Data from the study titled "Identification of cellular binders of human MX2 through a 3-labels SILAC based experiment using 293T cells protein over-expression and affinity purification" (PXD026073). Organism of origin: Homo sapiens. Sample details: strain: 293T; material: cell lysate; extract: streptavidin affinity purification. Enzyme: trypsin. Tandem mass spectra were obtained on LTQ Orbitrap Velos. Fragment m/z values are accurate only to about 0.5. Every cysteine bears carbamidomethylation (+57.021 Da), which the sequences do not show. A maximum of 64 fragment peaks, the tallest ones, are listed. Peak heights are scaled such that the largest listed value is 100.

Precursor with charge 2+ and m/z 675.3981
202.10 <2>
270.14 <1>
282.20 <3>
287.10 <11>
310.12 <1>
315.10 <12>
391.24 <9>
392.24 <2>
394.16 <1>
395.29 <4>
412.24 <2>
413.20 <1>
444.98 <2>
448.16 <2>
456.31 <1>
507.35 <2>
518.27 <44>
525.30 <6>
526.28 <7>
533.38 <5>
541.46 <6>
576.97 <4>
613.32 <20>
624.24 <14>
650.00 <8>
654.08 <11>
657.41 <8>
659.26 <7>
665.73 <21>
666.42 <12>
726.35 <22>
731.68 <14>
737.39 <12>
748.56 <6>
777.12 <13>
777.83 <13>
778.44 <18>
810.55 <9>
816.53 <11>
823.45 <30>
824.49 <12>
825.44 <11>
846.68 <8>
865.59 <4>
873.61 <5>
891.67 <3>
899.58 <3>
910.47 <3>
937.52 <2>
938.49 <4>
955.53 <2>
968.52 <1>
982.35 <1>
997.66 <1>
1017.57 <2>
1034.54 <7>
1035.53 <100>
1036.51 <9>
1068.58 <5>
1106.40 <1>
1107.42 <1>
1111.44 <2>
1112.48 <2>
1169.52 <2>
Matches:
  SGGLPLVLSMLTR[+6.0201] 0.99
Modifications: a heavy SILAC label on R13
Elemental formula: C53[13C]6H106N16O17S
Error: -2.0 ppm
Matched intensity: 54%
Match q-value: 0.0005
Protein match: Ubiquitin carboxyl-terminal hydrolase 9X (USP9X, Q93008)
Location: 1120-1132
Measured neutral mass: 1348.782 Da
Fragment assignments:
m/z 282.20: y2
m/z 287.10: a4
m/z 315.10: b4
m/z 394.16: b5-H2O
m/z 395.29: y3
m/z 507.35: b6-H2O
m/z 518.27: y9^2+
m/z 525.30: b6
m/z 526.28: y4
m/z 613.32: y5
m/z 624.24: b7
m/z 666.42: precursor-H2O^2+
m/z 726.35: y6
m/z 737.39: b8
m/z 825.44: y7
m/z 938.49: y8
m/z 955.53: b10
m/z 1017.57: y9-H2O
m/z 1035.53: y9
m/z 1036.51: y9 13C
m/z 1068.58: b11
m/z 1169.52: b12